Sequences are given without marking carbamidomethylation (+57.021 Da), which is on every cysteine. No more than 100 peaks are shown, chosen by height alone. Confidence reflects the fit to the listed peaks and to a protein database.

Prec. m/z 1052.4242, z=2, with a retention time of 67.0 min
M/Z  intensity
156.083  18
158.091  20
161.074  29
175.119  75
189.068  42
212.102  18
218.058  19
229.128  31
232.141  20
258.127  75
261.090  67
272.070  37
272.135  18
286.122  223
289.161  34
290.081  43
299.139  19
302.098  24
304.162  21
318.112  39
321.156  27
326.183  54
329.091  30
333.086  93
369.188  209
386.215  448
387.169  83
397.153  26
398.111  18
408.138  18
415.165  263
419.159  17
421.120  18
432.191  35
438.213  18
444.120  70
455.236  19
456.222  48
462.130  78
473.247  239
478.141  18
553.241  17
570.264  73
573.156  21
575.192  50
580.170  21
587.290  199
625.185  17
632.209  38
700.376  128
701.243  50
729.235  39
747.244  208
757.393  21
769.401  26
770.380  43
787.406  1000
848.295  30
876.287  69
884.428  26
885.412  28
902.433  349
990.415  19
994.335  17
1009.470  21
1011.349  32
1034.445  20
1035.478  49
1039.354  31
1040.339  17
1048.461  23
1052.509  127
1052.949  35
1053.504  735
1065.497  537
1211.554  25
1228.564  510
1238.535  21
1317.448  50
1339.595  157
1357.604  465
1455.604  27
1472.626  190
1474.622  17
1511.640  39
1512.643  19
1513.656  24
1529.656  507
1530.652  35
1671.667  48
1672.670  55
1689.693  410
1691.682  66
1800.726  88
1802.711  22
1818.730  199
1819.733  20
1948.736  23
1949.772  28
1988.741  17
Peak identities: y8 at 787.406; y10 at 1065.497; y11 at 1228.564; y14 at 1529.656; y12 at 1357.604; y4 at 386.215; y15 at 1689.693; y9 at 902.433; b4 at 415.165; y5 at 473.247; b3 at 286.122; y4-NH3 at 369.188; b7 at 747.244; y16 at 1818.730; y6 at 587.290; y13 at 1472.626; y12-H2O at 1339.595; y7 at 700.376; int(CGD) at 333.086; y16-H2O at 1800.726; a4 at 387.169; int(ECGD) at 462.130; y1 at 175.119; a3 at 258.127; y6-NH3 at 570.264; b8 at 876.287; int(ME) at 261.090; y15-NH3 at 1672.670; b5 at 575.192; b11 at 1317.448; y5-NH3 at 456.222; y15-H2O at 1671.667; y8-NH3 at 770.380; int(EC) at 290.081; int(GM) at 189.068; y14-H2O at 1511.640; b7-H2O at 729.235; int(GME) at 318.112; int(EC-H2O) at 272.070; y14 M+1 at 1530.652; y3 at 289.161; a9 at 1011.349; b9 at 1039.354; a8 at 848.295; int(GM-CO) at 161.074; y17 at 1949.772; y9-NH3 at 885.412; y13-NH3 at 1455.604; y8-H2O at 769.401; b4-H2O at 397.153; y9-H2O at 884.428; int(GDE) at 302.098; y14-H2O M+2 at 1513.656; y10-NH3 at 1048.461; y2 at 232.141; y1-NH3 at 158.091; y16 M+1 at 1819.733; y5-H2O at 455.236; y14-H2O M+1 at 1512.643; int(CG) at 218.058; int(DEY) at 408.138; int(PGG) at 212.102; int(GMEC) at 478.141; y3-NH3 at 272.135; int(MEC) at 421.120
Top hit: PGMECGDEYYDSLNSPGGR, almost certain, 99%
Modifications: only the fixed ones; Chemical formula: C86H126N24O34S2; Share of listed intensity explained: 82%; Precursor neutral mass: 2102.834 Da; Order not shown by the fragments: P1-G2

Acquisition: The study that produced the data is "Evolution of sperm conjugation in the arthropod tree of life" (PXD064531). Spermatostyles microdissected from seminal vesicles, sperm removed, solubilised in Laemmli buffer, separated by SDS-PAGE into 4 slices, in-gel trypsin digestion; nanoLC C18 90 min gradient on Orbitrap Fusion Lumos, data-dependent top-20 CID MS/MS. Sample conditions: organism: Cuerna striata; material: spermatostyles (pooled from several males); extract: SDS-PAGE gel slice, in-gel tryptic digest; fraction: gel slice 3. The digestion used trypsin. Instrument of acquisition: Orbitrap Fusion Lumos.